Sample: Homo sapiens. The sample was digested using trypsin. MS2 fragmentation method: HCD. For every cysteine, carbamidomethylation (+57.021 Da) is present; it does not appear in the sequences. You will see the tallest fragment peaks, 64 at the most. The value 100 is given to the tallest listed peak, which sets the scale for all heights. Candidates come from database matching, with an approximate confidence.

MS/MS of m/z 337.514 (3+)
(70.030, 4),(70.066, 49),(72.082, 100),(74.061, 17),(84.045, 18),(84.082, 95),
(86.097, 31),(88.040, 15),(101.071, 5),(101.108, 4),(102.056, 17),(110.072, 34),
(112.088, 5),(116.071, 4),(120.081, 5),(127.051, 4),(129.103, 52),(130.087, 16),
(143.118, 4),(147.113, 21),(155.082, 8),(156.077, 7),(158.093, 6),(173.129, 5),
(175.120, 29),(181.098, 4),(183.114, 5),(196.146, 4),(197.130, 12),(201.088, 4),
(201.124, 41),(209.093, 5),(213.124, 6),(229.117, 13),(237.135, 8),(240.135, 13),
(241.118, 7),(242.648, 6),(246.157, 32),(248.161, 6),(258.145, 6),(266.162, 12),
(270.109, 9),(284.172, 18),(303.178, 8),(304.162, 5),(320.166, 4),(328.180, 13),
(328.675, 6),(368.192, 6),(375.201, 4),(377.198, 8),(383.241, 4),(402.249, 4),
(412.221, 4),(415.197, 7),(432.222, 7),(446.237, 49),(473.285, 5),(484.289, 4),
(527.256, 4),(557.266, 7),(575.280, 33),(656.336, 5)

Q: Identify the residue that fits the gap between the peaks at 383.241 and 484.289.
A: Observed 101.048, residue mass 101.048, matched to threonine (T).

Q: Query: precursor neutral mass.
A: The neutral mass is 1009.520 Da, from (m/z − 1.00728) × 3.

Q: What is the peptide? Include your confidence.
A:
#1 KEPGDTVHK - 0.99

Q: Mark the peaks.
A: 72.082 imm V | 84.082 imm K-NH3 | 129.103 y1-H2O | 70.066 imm P | 110.072 imm H | 147.113 y1 | 284.172 y2 | 84.045 imm E-H2O | 102.056 imm E | 74.061 y1^2+ | 130.087 y1-NH3 | 88.040 imm D | 240.135 b2-H2O | 266.162 y2-H2O | 270.109 PGD internal | 377.198 y7^2+ | 241.118 b2-NH3 | 258.145 b2 | 242.648 y4^2+ | 328.675 y6^2+ | 368.192 y7-H2O^2+ | 656.336 y6 | 484.289 y4 | 383.241 y3 | 412.221 b4 | 101.108 a1

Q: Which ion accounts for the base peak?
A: m/z 72.082 corresponds to imm V, i.e. the immonium ion of valine.

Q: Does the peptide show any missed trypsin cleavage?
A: 1, after K1.

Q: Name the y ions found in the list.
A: y1, y2, y3, y4, y6 and y7.

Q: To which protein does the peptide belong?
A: p21-activated protein kinase-interacting protein 1 (PAK1IP1, Q9NWT1), residues 332 to 340.